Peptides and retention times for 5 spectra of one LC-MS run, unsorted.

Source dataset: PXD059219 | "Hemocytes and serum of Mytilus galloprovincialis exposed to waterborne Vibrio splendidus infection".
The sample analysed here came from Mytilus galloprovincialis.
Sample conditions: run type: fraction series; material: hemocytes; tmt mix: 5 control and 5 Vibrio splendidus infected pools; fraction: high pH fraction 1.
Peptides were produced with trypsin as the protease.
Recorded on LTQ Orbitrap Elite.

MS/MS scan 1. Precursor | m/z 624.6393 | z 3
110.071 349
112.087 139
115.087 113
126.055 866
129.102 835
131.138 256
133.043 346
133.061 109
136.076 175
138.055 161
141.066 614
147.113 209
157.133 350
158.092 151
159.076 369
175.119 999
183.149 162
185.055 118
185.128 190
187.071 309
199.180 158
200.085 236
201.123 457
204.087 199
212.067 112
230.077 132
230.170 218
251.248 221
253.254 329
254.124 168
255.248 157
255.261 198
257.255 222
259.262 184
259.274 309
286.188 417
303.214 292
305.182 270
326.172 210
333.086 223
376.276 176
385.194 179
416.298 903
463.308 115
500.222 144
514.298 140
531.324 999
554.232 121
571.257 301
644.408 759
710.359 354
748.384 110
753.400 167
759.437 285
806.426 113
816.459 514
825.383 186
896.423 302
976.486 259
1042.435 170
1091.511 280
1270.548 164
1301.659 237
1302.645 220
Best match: ADNNRPLDC[Carbamidomethyl]GDIDIKR
Match probability: 99%
Not ruled out: none found
Explained peaks:
ion	m/z
y1	175.119
y2	303.214
y3	416.298
y4	531.324
y5	644.408
y6	759.437
y7	816.459
y8	976.486
y9	1091.511
y11	1301.659
b2	187.071
b5	571.257
b8	896.423
y1-NH3	158.092
y2-NH3	286.188
y4-NH3	514.298
b5-NH3	554.232
a2	159.076
internal DN	230.077
internal PLD	326.172
internal DC[Carbamidomethyl]G	333.086
internal NNR	385.194
internal DNNR	500.222
immonium R-NH3	112.087
immonium C(cam)	133.043
RT: 67.2 min

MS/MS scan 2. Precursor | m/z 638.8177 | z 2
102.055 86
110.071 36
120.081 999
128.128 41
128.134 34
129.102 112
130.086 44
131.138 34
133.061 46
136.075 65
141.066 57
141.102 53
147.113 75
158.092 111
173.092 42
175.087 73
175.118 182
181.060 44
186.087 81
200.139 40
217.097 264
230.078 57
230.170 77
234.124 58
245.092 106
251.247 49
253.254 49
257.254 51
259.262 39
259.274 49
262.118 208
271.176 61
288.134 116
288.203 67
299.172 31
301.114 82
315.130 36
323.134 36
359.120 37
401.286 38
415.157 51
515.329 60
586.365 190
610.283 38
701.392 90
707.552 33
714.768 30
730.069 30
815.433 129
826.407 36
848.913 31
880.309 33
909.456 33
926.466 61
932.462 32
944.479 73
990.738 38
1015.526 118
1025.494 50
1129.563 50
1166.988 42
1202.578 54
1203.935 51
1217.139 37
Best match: FNAENDANILR
Match probability: 99%
Not ruled out: none found
Explained peaks:
ion	m/z
y1	175.118
y2	288.203
y3	401.286
y4	515.329
y5	586.365
y6	701.392
y7	815.433
y8	944.479
y10	1129.563
b2	262.118
y1-NH3	158.092
y2-NH3	271.176
y8-H2O	926.466
b2-NH3	245.092
a2	234.124
internal NA	186.087
internal ND	230.078
internal ANI	299.172
internal NDA	301.114
internal NAE	315.130
internal END	359.120
internal NDAN	415.157
immonium E	102.055
immonium F	120.081
RT: 90.1 min

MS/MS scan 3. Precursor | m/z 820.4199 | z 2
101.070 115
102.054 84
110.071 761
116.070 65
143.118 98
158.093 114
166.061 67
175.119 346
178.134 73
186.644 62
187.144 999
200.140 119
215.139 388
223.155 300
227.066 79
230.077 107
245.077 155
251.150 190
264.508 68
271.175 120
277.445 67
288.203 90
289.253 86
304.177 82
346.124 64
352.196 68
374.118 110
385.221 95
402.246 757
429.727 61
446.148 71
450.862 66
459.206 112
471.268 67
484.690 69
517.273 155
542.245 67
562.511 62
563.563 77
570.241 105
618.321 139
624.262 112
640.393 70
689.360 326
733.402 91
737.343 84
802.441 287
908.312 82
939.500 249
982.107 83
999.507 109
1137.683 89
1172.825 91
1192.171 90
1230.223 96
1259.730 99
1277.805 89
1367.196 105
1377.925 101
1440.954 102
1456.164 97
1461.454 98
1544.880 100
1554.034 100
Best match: TLEDELHIATN[Deamidated]NLR
Match probability: 98%
Not ruled out: none found
Explained peaks:
ion	m/z
y1	175.119
y2	288.203
y3	402.246
y4	517.273
y5	618.321
y6	689.360
y7	802.441
y8	939.500
b2	215.139
b4	459.206
y1-NH3	158.093
y2-NH3	271.175
y3-NH3	385.221
b5-H2O	570.241
a2	187.144
internal LH-CO	223.155
internal ED-H2O	227.066
internal N[Deamidated]N	230.077
internal ED	245.077
internal LH	251.150
internal EDE	374.118
immonium E	102.054
immonium H	110.071
RT: 113.8 min

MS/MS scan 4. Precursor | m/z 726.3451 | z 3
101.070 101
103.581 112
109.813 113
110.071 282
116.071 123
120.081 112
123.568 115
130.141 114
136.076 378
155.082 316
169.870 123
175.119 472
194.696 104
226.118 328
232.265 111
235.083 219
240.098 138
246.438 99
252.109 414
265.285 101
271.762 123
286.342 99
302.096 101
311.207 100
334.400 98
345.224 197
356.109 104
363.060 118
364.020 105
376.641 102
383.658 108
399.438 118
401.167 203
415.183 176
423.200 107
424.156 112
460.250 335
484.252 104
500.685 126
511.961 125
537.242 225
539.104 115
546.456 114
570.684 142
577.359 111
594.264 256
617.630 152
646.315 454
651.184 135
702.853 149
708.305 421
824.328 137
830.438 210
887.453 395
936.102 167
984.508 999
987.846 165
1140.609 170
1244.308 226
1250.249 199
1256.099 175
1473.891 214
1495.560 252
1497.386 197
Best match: NHN[Deamidated]GLGNIEQDPGALGEDVAR
Match probability: 95%
Not ruled out: none found
Explained peaks:
ion	m/z
y1	175.119
y3	345.224
y4	460.250
y6	646.315
y8	830.438
y9	887.453
y10	984.508
b2	252.109
b4	424.156
b5	537.242
b6	594.264
b7	708.305
b2-NH3	235.083
internal PG	155.082
internal PGA	226.118
internal GED	302.096
internal GEDV	401.167
internal LGED	415.183
internal HN[Deamidated]GL	423.200
immonium Q	101.070
immonium H	110.071
RT: 108.9 min

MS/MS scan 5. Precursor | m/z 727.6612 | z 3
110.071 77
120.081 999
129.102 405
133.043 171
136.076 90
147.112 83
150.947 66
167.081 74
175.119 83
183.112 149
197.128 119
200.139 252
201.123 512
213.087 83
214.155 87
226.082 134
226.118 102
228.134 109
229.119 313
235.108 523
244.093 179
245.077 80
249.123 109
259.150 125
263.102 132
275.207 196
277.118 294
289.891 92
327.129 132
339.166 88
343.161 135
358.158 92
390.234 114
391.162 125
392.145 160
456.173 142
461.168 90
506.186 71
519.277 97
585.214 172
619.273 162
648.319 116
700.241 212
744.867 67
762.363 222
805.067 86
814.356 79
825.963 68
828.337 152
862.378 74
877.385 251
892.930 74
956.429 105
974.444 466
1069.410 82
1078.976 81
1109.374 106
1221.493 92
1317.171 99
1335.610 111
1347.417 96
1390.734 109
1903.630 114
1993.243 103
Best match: IDFENIDISC[Carbamidomethyl]PN[Deamidated]NEEDKK
Match probability: 95%
Not ruled out: none found
Explained peaks:
ion	m/z
y1	147.112
y2	275.207
y3	390.234
y4	519.277
y5	648.319
y6	762.363
y7	877.385
y8	974.444
y10	1221.493
b2	229.119
b5	619.273
y1-H2O	129.102
y8-H2O	956.429
a2	201.123
internal PN[Deamidated]N	327.129
internal NID	343.161
internal FEN	391.162
internal DFE	392.145
internal PN[Deamidated]NE	456.173
internal DFEN	506.186
internal PN[Deamidated]NEE	585.214
internal PN[Deamidated]NEED	700.241
immonium F	120.081
immonium C(cam)	133.043
RT: 116.3 min